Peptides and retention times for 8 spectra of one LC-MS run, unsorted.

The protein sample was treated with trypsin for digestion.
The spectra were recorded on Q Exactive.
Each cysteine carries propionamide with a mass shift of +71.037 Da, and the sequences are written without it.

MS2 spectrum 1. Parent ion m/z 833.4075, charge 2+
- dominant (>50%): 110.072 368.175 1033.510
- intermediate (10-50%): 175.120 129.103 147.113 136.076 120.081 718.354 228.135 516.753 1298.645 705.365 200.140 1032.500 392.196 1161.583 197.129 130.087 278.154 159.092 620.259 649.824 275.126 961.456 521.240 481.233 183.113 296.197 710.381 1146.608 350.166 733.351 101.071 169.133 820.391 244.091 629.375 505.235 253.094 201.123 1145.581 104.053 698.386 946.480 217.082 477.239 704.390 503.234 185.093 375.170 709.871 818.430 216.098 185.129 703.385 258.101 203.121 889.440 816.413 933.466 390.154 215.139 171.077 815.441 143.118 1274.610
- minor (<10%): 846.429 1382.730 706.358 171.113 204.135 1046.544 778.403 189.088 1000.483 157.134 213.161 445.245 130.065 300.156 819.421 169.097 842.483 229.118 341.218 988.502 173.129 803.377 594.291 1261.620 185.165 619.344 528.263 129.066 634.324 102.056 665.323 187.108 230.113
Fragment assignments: 147.113 (y1), 278.154 (y2), 392.196 (y3), 521.240 (y4), 634.324 (y5), 705.365 (y6), 820.391 (y7), 933.466 (y8), 1161.583 (y10), 1298.645 (y11), 649.824 (y11 2+), 718.354 (y12 2+), 368.175 (b3), 505.235 (b4), 620.259 (b5), 733.351 (b6), 846.429 (b7), 961.456 (b8), 481.233 (b8 2+), 1032.500 (b9), 516.753 (b9 2+), 1145.581 (b10), 1274.610 (b11), 129.103 (y1-H2O), 130.087 (y1-NH3), 375.170 (y3-NH3), 503.234 (y4-H2O), 350.166 (b3-H2O), 203.121 (a2), 477.239 (a4), 818.430 (a7), 157.134 (int AI-CO), 185.129 (int AI), 201.123 (int DI-CO), 216.098 (int EN-CO), 229.118 (int DI), 244.091 (int EN), 253.094 (int HD), 275.126 (int HH), 300.156 (int IDA), 390.154 (int HHD), 102.056 (immonium E), 104.053 (immonium M), 110.072 (immonium H)
Candidates, best first:
#1 MVHHDIIDAIENMK [99%]
Recorded at 39.5 min

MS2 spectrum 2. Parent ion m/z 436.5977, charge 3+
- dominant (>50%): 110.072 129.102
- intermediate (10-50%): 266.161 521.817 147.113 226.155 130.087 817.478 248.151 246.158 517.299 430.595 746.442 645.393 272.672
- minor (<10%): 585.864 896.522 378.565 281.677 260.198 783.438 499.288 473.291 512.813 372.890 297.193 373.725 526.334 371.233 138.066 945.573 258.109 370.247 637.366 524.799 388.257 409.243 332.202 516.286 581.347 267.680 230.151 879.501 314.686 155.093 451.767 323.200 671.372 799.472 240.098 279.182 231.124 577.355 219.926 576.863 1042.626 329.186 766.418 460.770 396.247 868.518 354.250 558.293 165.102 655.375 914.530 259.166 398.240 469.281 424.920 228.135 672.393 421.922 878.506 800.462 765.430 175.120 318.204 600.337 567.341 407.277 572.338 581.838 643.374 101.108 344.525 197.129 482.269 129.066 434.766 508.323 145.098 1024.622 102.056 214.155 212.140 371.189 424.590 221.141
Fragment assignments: 147.113 (y1), 260.198 (y2), 388.257 (y3), 517.299 (y4), 645.393 (y5), 323.200 (y5 2+), 746.442 (y6), 373.725 (y6 2+), 817.478 (y7), 409.243 (y7 2+), 945.573 (y8), 473.291 (y8 2+), 1042.626 (y9), 521.817 (y9 2+), 585.864 (y10 2+), 266.161 (b2), 246.158 (b4 2+), 281.677 (b5 2+), 332.202 (b6 2+), 396.247 (b7 2+), 460.770 (b8 2+), 524.799 (b9 2+), 581.347 (b10 2+), 129.102 (y1-H2O), 130.087 (y1-NH3), 370.247 (y3-H2O), 371.233 (y3-NH3), 499.288 (y4-H2O), 314.686 (y5-NH3 2+), 799.472 (y7-H2O), 1024.622 (y9-H2O), 512.813 (y9-H2O 2+), 576.863 (y10-H2O 2+), 577.355 (y10-NH3 2+), 248.151 (b2-H2O), 272.672 (b5-H2O 2+), 451.767 (b8-H2O 2+), 516.286 (b9-NH3 2+), 572.338 (b10-H2O 2+), 430.595 (prec-H2O 3+), 212.140 (int TK-H2O), 226.155 (int KP), 230.151 (int TK), 240.098 (int EQ-H2O), 258.109 (int EQ), 297.193 (int PKA), 354.250 (int KPK), 398.240 (int PKAT), 526.334 (int PKATK), 655.375 (int PKATKE), 101.108 (immonium K), 102.056 (immonium E), 110.072 (immonium H)
Candidates, best first:
#1 HKPKATKEQLK [99%]
Recorded at 13.1 min

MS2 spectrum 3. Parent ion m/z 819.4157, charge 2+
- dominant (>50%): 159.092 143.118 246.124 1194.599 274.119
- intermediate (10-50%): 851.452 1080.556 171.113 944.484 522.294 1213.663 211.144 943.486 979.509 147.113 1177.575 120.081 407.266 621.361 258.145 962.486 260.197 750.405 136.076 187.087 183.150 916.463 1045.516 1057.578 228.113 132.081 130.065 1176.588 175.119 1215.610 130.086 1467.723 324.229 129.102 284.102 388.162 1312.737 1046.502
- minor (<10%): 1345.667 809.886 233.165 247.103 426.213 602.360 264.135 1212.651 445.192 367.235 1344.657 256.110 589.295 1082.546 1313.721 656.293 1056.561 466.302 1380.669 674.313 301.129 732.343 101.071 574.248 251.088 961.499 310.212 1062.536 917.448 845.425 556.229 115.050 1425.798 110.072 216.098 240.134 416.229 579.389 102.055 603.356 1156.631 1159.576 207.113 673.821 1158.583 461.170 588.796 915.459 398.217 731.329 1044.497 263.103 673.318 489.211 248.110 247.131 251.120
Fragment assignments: 147.113 (y1), 260.197 (y2), 407.266 (y3), 522.294 (y4), 621.361 (y5), 750.405 (y6), 851.452 (y7), 979.509 (y8), 1080.556 (y9), 1194.599 (y10), 1380.669 (y11), 1467.723 (y12), 171.113 (b2), 258.145 (b3), 129.102 (y1-H2O), 130.086 (y1-NH3), 603.356 (y5-H2O), 961.499 (y8-H2O), 962.486 (y8-NH3), 1176.588 (y10-H2O), 1177.575 (y10-NH3), 588.796 (y10-H2O 2+), 589.295 (y10-NH3 2+), 240.134 (b3-H2O), 426.213 (b4-H2O), 143.118 (a2), 216.098 (int NT), 246.124 (int SW-CO), 256.110 (int SW-H2O), 263.103 (int DF), 274.119 (int SW), 301.129 (int WN), 388.162 (int SWN), 445.192 (int TEVD), 489.211 (int SWNT), 101.071 (immonium Q), 102.055 (immonium E), 120.081 (immonium F), 159.092 (immonium W)
Candidates, best first:
#1 GISWNTQTEVDFLK [99%]
Apparently also in the isolation window: IPLVGVIPEDQSVLR (2+, m/z 817.98): 175.119 (y1), 211.144 (b2), 324.229 (b3), 579.389 (b6), 602.360 (y5), 943.486 (y8), 1212.651 (y11)
Recorded at 45.6 min

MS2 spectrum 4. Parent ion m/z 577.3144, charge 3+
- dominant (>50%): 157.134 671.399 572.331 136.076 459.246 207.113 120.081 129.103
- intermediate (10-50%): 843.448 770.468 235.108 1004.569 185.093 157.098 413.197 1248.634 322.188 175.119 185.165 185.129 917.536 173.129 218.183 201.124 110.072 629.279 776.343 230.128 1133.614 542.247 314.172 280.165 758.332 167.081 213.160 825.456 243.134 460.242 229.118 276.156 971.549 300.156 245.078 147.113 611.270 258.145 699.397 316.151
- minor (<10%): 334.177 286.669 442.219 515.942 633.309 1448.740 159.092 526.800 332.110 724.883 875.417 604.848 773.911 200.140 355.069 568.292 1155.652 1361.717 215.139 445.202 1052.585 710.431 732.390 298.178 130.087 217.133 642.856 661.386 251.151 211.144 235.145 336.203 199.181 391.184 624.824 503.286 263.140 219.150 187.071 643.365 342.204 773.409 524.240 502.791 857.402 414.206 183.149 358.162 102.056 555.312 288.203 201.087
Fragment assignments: 175.119 (y1), 322.188 (y2), 459.246 (y3), 230.128 (y3 2+), 572.331 (y4), 286.669 (y4 2+), 671.399 (y5), 336.203 (y5 2+), 770.468 (y6), 917.536 (y7), 1004.569 (y8), 502.791 (y8 2+), 1133.614 (y9), 1248.634 (y10), 624.824 (y10 2+), 1361.717 (y11), 724.883 (y12 2+), 773.409 (y13 2+), 515.942 (y13 3+), 185.129 (b2), 442.219 (y3-NH3), 157.134 (a2), 157.098 (int PS-CO), 167.081 (int PS-H2O), 173.129 (int SL-CO), 183.149 (int IP-CO), 185.093 (int PS), 185.165 (int VI-CO), 201.124 (int SL), 207.113 (int SF-CO), 211.144 (int IP), 213.160 (int VI), 229.118 (int LD), 235.108 (int SF), 245.078 (int DE), 251.151 (int IH), 280.165 (int IPS-H2O), 298.178 (int IPS), 316.151 (int SLD), 332.110 (int DES), 334.177 (int SFV), 358.162 (int LDE), 542.247 (int PSLDE), 629.279 (int PSLDES), 102.056 (immonium E), 110.072 (immonium H), 120.081 (immonium F)
Candidates, best first:
#1 AIPSLDESFVVIHFR [99%]
Recorded at 49.3 min

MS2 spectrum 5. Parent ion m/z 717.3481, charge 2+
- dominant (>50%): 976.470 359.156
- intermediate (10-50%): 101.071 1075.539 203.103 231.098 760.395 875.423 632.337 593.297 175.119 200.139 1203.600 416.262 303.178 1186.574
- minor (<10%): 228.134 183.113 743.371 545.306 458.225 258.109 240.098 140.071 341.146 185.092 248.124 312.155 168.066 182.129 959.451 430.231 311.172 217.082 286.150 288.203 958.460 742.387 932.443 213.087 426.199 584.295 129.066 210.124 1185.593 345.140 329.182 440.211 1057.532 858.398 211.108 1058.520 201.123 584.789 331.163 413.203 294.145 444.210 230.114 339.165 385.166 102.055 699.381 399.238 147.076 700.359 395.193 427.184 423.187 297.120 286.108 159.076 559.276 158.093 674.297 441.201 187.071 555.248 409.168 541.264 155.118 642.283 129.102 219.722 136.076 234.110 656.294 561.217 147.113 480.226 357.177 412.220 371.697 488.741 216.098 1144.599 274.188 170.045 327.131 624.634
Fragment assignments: 175.119 (y1), 303.178 (y2), 416.262 (y3), 545.306 (y4), 632.337 (y5), 760.395 (y6), 875.423 (y7), 976.470 (y8), 488.741 (y8 2+), 1075.539 (y9), 1203.600 (y10), 231.098 (b2), 359.156 (b3), 458.225 (b4), 559.276 (b5), 674.297 (b6), 158.093 (y1-NH3), 286.150 (y2-NH3), 399.238 (y3-NH3), 742.387 (y6-H2O), 743.371 (y6-NH3), 371.697 (y6-H2O 2+), 858.398 (y7-NH3), 958.460 (y8-H2O), 959.451 (y8-NH3), 480.226 (y8-NH3 2+), 1057.532 (y9-H2O), 1058.520 (y9-NH3), 1185.593 (y10-H2O), 1186.574 (y10-NH3), 593.297 (y10-H2O 2+), 213.087 (b2-H2O), 341.146 (b3-H2O), 440.211 (b4-H2O), 441.201 (b4-NH3), 541.264 (b5-H2O), 656.294 (b6-H2O), 203.103 (a2), 331.163 (a3), 430.231 (a4), 183.113 (int VT-H2O), 200.139 (int QV-CO), 201.123 (int VT), 216.098 (int QS), 217.082 (int TD), 228.134 (int QV), 230.114 (int EQ-CO), 240.098 (int EQ-H2O), 258.109 (int EQ), 311.172 (int QVT-H2O), 327.131 (int TDQ-H2O), 329.182 (int QVT), 339.165 (int EQV-H2O), 345.140 (int TDQ), 357.177 (int EQV), 444.210 (int QVTD), 101.071 (immonium Q), 102.055 (immonium E)
Candidates, best first:
#1 TEQVTDQSEIQR [99%]
Recorded at 18.9 min

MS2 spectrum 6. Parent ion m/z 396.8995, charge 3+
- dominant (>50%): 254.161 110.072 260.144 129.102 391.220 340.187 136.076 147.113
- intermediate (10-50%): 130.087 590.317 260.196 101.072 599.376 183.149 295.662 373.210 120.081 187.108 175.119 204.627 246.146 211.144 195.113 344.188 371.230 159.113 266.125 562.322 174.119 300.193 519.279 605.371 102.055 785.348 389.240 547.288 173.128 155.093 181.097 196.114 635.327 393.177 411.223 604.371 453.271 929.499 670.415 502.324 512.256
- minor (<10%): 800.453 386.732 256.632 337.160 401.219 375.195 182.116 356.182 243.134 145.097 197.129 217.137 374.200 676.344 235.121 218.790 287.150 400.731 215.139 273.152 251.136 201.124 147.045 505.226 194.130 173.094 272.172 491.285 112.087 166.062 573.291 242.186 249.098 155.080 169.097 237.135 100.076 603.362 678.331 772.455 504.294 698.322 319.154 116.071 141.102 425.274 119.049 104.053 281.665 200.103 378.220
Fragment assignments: 147.113 (y1), 260.196 (y2), 389.240 (y3), 502.324 (y4), 599.376 (y5), 300.193 (y5 2+), 670.415 (y6), 254.161 (b2), 391.220 (b3), 196.114 (b3 2+), 519.279 (b4), 260.144 (b4 2+), 590.317 (b5), 295.662 (b5 2+), 344.188 (b6 2+), 800.453 (b7), 400.731 (b7 2+), 929.499 (b8), 129.102 (y1-H2O), 130.087 (y1-NH3), 242.186 (y2-H2O), 371.230 (y3-H2O), 237.135 (b2-NH3), 373.210 (b3-H2O), 187.108 (b3-H2O 2+), 251.136 (b4-H2O 2+), 573.291 (b5-NH3), 287.150 (b5-NH3 2+), 491.285 (a4), 562.322 (a5), 772.455 (a7), 141.102 (int AP-CO), 169.097 (int AP), 183.149 (int PI-CO), 200.103 (int QA), 211.144 (int PI), 215.139 (int IE-CO), 235.121 (int PH), 243.134 (int IE), 266.125 (int HQ), 337.160 (int HQA), 340.187 (int PIE), 411.223 (int APIE), 453.271 (int PIEI), 101.072 (immonium Q), 102.055 (immonium E), 110.072 (immonium H), 112.087 (immonium R-NH3)
Candidates, best first:
#1 RPHQAPIEIK [99%]
Recorded at 17.0 min

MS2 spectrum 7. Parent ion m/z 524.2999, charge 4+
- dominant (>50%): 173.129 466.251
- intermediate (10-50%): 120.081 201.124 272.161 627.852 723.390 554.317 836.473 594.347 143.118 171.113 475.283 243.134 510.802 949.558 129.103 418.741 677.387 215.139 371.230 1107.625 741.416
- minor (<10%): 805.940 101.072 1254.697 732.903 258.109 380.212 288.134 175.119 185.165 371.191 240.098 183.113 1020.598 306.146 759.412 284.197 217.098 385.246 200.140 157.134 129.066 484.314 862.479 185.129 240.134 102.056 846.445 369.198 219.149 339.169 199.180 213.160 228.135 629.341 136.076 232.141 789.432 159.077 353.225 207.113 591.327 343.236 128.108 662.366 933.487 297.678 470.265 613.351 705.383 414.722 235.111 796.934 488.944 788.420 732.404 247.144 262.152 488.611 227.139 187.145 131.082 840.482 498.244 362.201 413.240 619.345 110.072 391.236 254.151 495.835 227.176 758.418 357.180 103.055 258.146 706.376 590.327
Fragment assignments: 175.119 (y1), 232.141 (y2), 369.198 (y3), 466.251 (y4), 594.347 (y5), 297.678 (y5 2+), 723.390 (y6), 362.201 (y6 2+), 836.473 (y7), 418.741 (y7 2+), 949.558 (y8), 475.283 (y8 2+), 1020.598 (y9), 510.802 (y9 2+), 1107.625 (y10), 554.317 (y10 2+), 1254.697 (y11), 627.852 (y11 2+), 677.387 (y12 2+), 805.940 (y14 2+), 862.479 (y15 2+), 201.124 (b2), 272.161 (b3), 371.230 (b4), 484.314 (b5), 613.351 (b6), 741.416 (b7), 840.482 (b8), 705.383 (y6-H2O), 732.404 (y13-H2O 2+), 732.903 (y13-NH3 2+), 796.934 (y14-H2O 2+), 183.113 (b2-H2O), 254.151 (b3-H2O), 173.129 (a2), 343.236 (a4), 131.082 (int SA-CO), 143.118 (int AV-CO), 157.134 (int LA-CO), 159.077 (int SA), 171.113 (int AV), 185.129 (int LA), 185.165 (int VL-CO), 199.180 (int LL-CO), 200.140 (int QV-CO), 213.160 (int VL), 215.139 (int LE-CO), 219.149 (int VF-CO), 227.176 (int LL), 228.135 (int QV), 240.098 (int EQ-H2O), 240.134 (int EK-H2O), 243.134 (int LE), 247.144 (int VF), 258.109 (int EQ), 258.146 (int EK), 284.197 (int LAV), 288.134 (int FSA-H2O), 306.146 (int FSA), 339.169 (int EQV-H2O), 357.180 (int EQV), 371.191 (int LEQ), 385.246 (int SALL), 413.240 (int AVLE), 470.265 (int VLEQ), 101.072 (immonium Q), 102.056 (immonium E), 110.072 (immonium H), 120.081 (immonium F)
Candidates, best first:
#1 SLAVLEQVFSALLEKPHGR [99%]
Recorded at 56.4 min

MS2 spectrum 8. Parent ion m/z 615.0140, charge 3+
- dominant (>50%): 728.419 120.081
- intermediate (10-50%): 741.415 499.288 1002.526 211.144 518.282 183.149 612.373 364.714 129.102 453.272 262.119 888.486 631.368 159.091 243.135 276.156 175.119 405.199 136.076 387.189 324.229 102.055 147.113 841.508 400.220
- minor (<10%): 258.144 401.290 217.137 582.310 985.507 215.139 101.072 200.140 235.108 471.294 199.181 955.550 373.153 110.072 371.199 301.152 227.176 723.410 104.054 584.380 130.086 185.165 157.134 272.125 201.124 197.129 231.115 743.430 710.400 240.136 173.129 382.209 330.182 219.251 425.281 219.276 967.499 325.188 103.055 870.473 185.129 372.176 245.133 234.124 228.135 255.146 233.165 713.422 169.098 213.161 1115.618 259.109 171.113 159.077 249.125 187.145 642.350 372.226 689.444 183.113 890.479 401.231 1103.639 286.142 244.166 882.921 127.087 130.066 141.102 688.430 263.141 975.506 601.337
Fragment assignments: 147.113 (y1), 276.156 (y2), 405.199 (y3), 518.282 (y4), 631.368 (y5), 728.419 (y6), 364.714 (y6 2+), 841.508 (y7), 955.550 (y8), 301.152 (b3), 400.220 (b4), 499.288 (b5), 612.373 (b6), 741.415 (b7), 888.486 (b8), 1002.526 (b9), 1115.618 (b10), 129.102 (y1-H2O), 130.086 (y1-NH3), 258.144 (y2-H2O), 130.066 (y2-NH3 2+), 387.189 (y3-H2O), 169.098 (b2-NH3), 382.209 (b4-H2O), 723.410 (b7-H2O), 870.473 (b8-H2O), 985.507 (b9-NH3), 372.226 (a4), 471.294 (a5), 584.380 (a6), 713.422 (a7), 183.149 (int LP-CO), 185.165 (int VI-CO), 199.181 (int LL-CO), 200.140 (int NL-CO), 211.144 (int LP), 213.161 (int VI), 215.139 (int IE-CO), 227.176 (int LL), 228.135 (int NL), 234.124 (int FN-CO), 243.135 (int IE), 262.119 (int FN), 272.125 (int GDV), 324.229 (int LPL), 325.188 (int NLP), 372.176 (int LEE), 453.272 (int PLLE), 102.055 (immonium E), 120.081 (immonium F)
Candidates, best first:
#1 KGDVVIEFNLPLLEEK [99%]
Recorded at 52.0 min